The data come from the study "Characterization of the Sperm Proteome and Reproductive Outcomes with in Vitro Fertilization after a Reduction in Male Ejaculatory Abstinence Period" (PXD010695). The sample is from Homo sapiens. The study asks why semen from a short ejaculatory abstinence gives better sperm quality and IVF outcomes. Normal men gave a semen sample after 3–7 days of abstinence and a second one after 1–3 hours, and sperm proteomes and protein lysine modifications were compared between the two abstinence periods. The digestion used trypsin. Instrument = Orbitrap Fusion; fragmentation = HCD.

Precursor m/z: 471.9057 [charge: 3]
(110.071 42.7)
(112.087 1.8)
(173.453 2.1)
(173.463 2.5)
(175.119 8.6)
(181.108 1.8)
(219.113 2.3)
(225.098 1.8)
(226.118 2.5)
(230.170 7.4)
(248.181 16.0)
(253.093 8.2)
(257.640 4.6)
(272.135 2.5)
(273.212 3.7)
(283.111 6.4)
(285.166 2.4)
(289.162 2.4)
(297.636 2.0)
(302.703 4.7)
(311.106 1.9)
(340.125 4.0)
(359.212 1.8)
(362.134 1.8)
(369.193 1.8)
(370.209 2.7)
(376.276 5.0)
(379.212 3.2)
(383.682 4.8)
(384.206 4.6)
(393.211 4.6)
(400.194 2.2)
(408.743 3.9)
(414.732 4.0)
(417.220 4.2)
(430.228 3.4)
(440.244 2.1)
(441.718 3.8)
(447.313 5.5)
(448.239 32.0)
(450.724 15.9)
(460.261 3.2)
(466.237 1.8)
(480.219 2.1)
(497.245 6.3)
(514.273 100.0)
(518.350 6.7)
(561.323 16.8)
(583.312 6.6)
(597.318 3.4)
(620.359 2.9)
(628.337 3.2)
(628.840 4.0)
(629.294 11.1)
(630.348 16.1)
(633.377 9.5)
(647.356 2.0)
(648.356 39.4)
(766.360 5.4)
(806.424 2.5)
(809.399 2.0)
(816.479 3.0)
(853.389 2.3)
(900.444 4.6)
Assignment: (tmt)-W(diox)ISHDPQNR
Posterior probability: 0.90
Molecular formula: C58[13C]4H93N18[15N]O19 | Calculated monoisotopic mass: 1412.7000 Da | Mass error: -3.3 ppm | Matched intensity: 74% | Cleavages seen: 8 of 8 | From protein: Kelch-like protein 10 (KLHL10, Q6JEL2) | Protein positions: 210-218 | Species: Homo sapiens | Observed mass: 1412.695 Da
Annotation:
(110.071 42.7) "Imm-H"
(112.087 1.8) "Imm-R-NH3"
(173.453 2.1) "?"
(173.463 2.5) "?"
(175.119 8.6) "y1"
(181.108 1.8) "?"
(219.113 2.3) "?"
(225.098 1.8) "int(SH)"
(226.118 2.5) "int(PQ)"
(230.170 7.4) "whole tag"
(248.181 16.0) "?"
(253.093 8.2) "int(HD)"
(257.640 4.6) "y4++"
(272.135 2.5) "y2-NH3"
(273.212 3.7) "?"
(283.111 6.4) "?"
(285.166 2.4) "?"
(289.162 2.4) "y2"
(297.636 2.0) "?"
(302.703 4.7) "?"
(311.106 1.9) "?"
(340.125 4.0) "int(SHD)"
(359.212 1.8) "?"
(362.134 1.8) "?"
(369.193 1.8) "?"
(370.209 2.7) "?"
(376.276 5.0) "?"
(379.212 3.2) "?"
(383.682 4.8) "y6++"
(384.206 4.6) "b4-H2O++"
(393.211 4.6) "b4++"
(400.194 2.2) "y3-NH3"
(408.743 3.9) "?"
(414.732 4.0) "?"
(417.220 4.2) "y3"
(430.228 3.4) "?"
(440.244 2.1) "?"
(441.718 3.8) "b5-H2O++"
(447.313 5.5) "?"
(448.239 32.0) "b1"
(450.724 15.9) "b5++"
(460.261 3.2) "?"
(466.237 1.8) "precursor-NH3+++"
(480.219 2.1) "?"
(497.245 6.3) "y4-NH3"
(514.273 100.0) "y4"
(518.350 6.7) "?"
(561.323 16.8) "b2"
(583.312 6.6) "?"
(597.318 3.4) "?"
(620.359 2.9) "a3"
(628.337 3.2) "?"
(628.840 4.0) "?"
(629.294 11.1) "y5"
(630.348 16.1) "b3-H2O"
(633.377 9.5) "?"
(647.356 2.0) "?"
(648.356 39.4) "b3"
(766.360 5.4) "y6"
(806.424 2.5) "?"
(809.399 2.0) "?"
(816.479 3.0) "?"
(853.389 2.3) "y7"
(900.444 4.6) "b5"